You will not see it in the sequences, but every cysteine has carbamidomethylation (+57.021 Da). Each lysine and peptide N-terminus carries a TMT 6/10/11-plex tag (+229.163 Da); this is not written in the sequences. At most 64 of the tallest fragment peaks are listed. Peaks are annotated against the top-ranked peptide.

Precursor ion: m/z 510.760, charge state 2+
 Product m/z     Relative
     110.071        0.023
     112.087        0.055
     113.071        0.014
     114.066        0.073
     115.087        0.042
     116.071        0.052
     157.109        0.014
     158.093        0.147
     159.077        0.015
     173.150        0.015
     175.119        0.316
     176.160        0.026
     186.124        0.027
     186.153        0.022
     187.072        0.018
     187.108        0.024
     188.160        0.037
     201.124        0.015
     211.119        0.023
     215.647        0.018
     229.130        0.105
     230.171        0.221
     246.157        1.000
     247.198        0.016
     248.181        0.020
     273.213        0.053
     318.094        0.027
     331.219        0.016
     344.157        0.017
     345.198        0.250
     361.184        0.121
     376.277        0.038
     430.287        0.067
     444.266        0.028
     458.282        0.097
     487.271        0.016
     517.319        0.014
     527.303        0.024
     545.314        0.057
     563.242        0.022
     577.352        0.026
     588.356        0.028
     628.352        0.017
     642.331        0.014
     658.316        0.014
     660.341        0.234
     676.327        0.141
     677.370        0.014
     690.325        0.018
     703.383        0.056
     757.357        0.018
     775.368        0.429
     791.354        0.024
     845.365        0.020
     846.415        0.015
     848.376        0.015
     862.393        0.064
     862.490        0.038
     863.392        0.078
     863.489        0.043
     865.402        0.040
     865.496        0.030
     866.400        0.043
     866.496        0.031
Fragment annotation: 112.087 R-NH3 immonium; 157.109 y1-H2O; 158.093 y1-NH3; 159.077 int(DA-CO); 175.119 y1; 187.072 int(DA); 201.124 int(IS); 229.130 y2-NH3; 230.171 cleaved tag; 246.157 y2; 318.094 int(SDD); 344.157 y3-NH3; 345.198 b1; 361.184 y3; 430.287 a2; 458.282 b2; 517.319 a3; 527.303 b3-H2O; 545.314 b3; 563.242 y5; 642.331 b4-H2O; 658.316 y6-H2O; 660.341 b4; 676.327 y6; 757.357 b5-H2O; 775.368 b5
Potential peptides:
  DISDDAR: 0.99
Chemical formula: C38[13C]4H70N11[15N]O17 | Share of listed intensity explained: 74% | Precursor neutral mass: 1019.505 Da | Specificity: one end was not made by the enzyme | Stretches of unproven order: none

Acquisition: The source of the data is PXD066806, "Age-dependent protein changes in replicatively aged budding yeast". Species: Saccharomyces cerevisiae. For digestion, trypsin was used. The spectra were recorded on Q Exactive.